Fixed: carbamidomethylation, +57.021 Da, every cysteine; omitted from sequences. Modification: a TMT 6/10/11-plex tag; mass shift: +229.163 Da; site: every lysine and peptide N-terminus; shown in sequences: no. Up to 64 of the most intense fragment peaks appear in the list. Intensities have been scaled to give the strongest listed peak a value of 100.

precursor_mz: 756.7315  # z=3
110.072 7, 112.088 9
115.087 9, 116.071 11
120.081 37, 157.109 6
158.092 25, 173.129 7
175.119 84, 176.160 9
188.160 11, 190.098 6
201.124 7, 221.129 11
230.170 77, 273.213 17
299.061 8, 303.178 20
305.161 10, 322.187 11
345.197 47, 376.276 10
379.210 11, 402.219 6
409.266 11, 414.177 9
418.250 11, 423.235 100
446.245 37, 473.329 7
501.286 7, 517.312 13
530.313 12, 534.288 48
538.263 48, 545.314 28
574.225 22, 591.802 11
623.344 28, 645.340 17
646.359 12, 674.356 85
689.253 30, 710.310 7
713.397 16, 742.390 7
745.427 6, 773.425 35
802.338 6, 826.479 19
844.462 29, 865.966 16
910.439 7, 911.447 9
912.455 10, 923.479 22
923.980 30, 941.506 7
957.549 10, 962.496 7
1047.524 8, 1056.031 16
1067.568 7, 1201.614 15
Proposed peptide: DTVEVALEDKGDN(deam)TFR, probability 99%
Monoisotopic mass: 2267.1687 Da
Precursor mass error: +1.7 ppm
Explained intensity: 71%
Bonds covered: 14 of 15
Species: Mus musculus
Observed mass: 2267.173 Da
Peak assignments:
175.119: y1
322.187: y2
423.235: y3
538.263: y4
710.310: y6
1067.568: y7
534.288: y7++
591.802: y8++
962.496: y15++
345.197: b1
446.245: b2
545.314: b3
674.356: b4
773.425: b5
844.462: b6
957.549: b7
1201.614: b9
865.966: b12++
923.479: b13++
157.109: y1-H2O
158.092: y1-NH3
305.161: y2-NH3
418.250: a2
646.359: a4
745.427: a5
173.129: internal-TV-CO
201.124: internal-TV
530.313: internal-DKG
645.340: internal-DKGD
112.088: immonium R-NH3
120.081: immonium F
230.170: whole tag
923.980: b13++ isotope

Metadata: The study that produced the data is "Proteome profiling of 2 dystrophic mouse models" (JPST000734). The sample is from Mus musculus. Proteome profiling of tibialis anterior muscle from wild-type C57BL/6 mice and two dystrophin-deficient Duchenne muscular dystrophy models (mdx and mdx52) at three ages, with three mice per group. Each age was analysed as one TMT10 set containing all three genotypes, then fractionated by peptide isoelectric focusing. Peptides were generated by digestion with trypsin. Instrument: Q Exactive (fragmentation by HCD).